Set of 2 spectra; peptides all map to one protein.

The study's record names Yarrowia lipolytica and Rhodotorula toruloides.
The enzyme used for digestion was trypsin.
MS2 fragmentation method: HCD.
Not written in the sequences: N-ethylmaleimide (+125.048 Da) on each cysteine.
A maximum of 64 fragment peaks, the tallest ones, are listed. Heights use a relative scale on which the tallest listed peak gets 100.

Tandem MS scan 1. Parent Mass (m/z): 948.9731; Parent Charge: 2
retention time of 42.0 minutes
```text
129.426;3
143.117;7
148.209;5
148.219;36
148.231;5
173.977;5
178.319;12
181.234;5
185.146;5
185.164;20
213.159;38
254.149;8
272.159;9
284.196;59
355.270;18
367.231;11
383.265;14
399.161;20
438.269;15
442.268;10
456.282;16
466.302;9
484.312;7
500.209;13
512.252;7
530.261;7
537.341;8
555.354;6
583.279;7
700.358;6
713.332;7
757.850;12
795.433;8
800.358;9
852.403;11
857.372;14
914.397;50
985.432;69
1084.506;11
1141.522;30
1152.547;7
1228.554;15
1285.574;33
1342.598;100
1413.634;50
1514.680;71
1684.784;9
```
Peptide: LVAVTAGGSGVAGGSNVTHQD [confident]
Fragment matches:
a2	185.164
b2	213.159
int(AVT-18)	254.149
int(AVT)	272.159
b3	284.196
a4	355.270
b4	383.265
y3	399.161
b5-18	466.302
b5	484.312
y4	500.209
b6-18	537.341
b6	555.354
y17^2	757.850
b10-18	795.433
y7	800.358
y8	857.372
y9	914.397
y10	985.432
y11	1084.506
y12	1141.522
y13	1228.554
y14	1285.574
y15	1342.598
y16	1413.634
y17	1514.680
y19	1684.784

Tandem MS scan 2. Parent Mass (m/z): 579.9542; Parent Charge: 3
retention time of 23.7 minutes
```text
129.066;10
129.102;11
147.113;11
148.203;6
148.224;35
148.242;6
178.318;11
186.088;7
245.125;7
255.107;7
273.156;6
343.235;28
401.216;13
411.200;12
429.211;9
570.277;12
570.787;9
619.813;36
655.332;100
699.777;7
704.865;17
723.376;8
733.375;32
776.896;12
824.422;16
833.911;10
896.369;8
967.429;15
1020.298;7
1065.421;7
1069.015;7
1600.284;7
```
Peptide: AGGSGVAGGSNVTHQDPVK [confident]
Fragment matches:
b2	129.066
y1-18	129.102
y1	147.113
b3	186.088
b4-18	255.107
y3	343.235
a6	401.216
b6-18	411.200
b6	429.211
y12^2	619.813
y13^2	655.332
y14^2	704.865
y6	723.376
y15^2	733.375
y16^2	776.896
y7	824.422
y18^2	833.911

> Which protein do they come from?
BY PROTMAP: gi|472586906|gb|EMS24405.1| survival factor 1 [Rhodosporidium toruloides NP11] gi|647394915|emb|CDR36150.1| RHTO0S01e15368g1_1 [Rhodosporidium toruloides] (FGENESH: predicted gene_1.706, A0A0K3C8N7, Rhodotorula toruloides).

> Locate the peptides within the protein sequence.
LVAVTAGGSGVAGGSNVTHQD (279-299), AGGSGVAGGSNVTHQDPVK (284-302).

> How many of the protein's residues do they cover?
Covered: 24 of 424 residues = 6%.